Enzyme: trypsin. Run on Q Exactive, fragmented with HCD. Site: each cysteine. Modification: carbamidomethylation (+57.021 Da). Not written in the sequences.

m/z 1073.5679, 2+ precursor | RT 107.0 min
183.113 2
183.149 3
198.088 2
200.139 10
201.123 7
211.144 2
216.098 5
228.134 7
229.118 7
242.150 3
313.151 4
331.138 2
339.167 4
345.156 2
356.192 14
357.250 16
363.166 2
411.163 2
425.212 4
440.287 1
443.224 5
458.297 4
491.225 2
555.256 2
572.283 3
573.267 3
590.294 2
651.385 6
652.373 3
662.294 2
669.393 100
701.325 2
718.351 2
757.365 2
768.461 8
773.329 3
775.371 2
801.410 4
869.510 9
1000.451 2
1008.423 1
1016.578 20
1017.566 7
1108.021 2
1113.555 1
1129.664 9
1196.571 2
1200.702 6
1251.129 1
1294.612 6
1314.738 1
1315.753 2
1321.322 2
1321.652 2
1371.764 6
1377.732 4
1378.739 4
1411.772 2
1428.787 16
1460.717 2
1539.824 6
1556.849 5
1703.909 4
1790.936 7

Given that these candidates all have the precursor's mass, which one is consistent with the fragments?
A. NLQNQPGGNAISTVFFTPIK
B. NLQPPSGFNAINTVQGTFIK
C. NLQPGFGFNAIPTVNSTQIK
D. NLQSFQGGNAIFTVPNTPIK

NLQSFQGGNAIFTVPNTPIK (D).

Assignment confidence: secure
Identified fragments: 669.393: y6; 1016.578: y9; 357.250: y3; 1428.787: y14; 356.192: b3; 200.139: a2; 869.510: y8; 1129.664: y10; 768.461: y7; 1790.936: y17; 228.134: b2; 201.123: TV internal; 1539.824: y15-NH3; 1371.764: y13; 1200.702: y11; 651.385: y6-H2O; 1556.849: y15; 216.098: QS internal; 443.224: b4; 425.212: b4-H2O; 1703.909: y16; 339.167: b3-NH3; 458.297: y4; 313.151: PNT internal; 652.373: y6-NH3; 183.149: PI-CO internal; 242.150: LQ internal; 572.283: b5-H2O; 573.267: b5-NH3; 1460.717: b14-NH3; 363.166: QSF internal; 590.294: b5; 1000.451: b10-NH3; 701.325: b6-NH3; 718.351: b6; 775.371: b7; 183.113: TV-H2O internal; 198.088: QS-H2O internal; 345.156: QSF-H2O internal; 211.144: PI internal; 491.225: QSFQ internal; 757.365: b7-H2O; 1314.738: y12; 440.287: y4-H2O